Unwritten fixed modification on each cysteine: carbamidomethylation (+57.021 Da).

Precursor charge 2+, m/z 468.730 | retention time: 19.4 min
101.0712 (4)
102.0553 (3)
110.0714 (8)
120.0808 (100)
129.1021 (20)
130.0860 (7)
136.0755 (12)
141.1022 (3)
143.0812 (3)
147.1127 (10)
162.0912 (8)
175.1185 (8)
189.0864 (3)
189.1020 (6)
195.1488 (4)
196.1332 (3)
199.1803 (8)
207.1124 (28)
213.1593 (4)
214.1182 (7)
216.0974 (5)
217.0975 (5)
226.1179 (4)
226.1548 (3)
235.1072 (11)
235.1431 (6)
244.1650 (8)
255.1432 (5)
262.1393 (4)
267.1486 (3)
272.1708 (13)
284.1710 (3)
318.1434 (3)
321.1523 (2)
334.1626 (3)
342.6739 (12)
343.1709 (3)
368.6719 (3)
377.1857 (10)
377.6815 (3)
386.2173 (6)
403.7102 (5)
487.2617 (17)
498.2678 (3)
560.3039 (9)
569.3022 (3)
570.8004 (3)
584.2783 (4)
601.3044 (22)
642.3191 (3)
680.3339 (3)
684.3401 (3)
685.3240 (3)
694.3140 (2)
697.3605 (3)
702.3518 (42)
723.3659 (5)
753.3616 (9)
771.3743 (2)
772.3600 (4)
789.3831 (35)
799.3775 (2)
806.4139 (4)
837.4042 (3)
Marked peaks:
mz,ion
120.0808,imm(F)
702.3518,y(6)
789.3831,y(7)
207.1124,a(2)
601.3044,y(5)
487.2617,y(4)
272.1708,y(2)
342.6739,y(6)-H2O(2+)
235.1072,b(2)
175.1185,y(1)
386.2173,y(3)
217.0975,b(2)-H2O
255.1432,y(2)-NH3
216.0974,internal TN
584.2783,y(5)-NH3
772.3600,y(7)-NH3
684.3401,y(6)-H2O
685.3240,y(6)-NH3
318.1434,b(3)-H2O
189.0864,internal ST
771.3743,y(7)-H2O
Shortlist:
- FSTNTNPR (0.99)
Molecular formula: C39H61N13O14 | Intensity explained: 60% | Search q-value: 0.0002 | From protein: glutamate synthase (ferredoxin) (AXG93_3217s1470, A0A176VWF3) | Location: 338-345 | Taxon: Marchantia polymorpha | Precursor neutral mass: 935.445 Da

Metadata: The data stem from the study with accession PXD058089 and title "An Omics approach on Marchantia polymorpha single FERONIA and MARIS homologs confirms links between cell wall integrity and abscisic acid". Derived from Marchantia polymorpha. Sample conditions: run type: fraction series; material: thallus with rhizoids; pooled conditions: Tak-1, Tak-2, Mpfer-1, Mpmri-1; extract: strong cation exchange fractionation; fraction: SCX fraction 8. Proteolysis: trypsin. Spectra from Q Exactive Plus, fragmentation method HCD.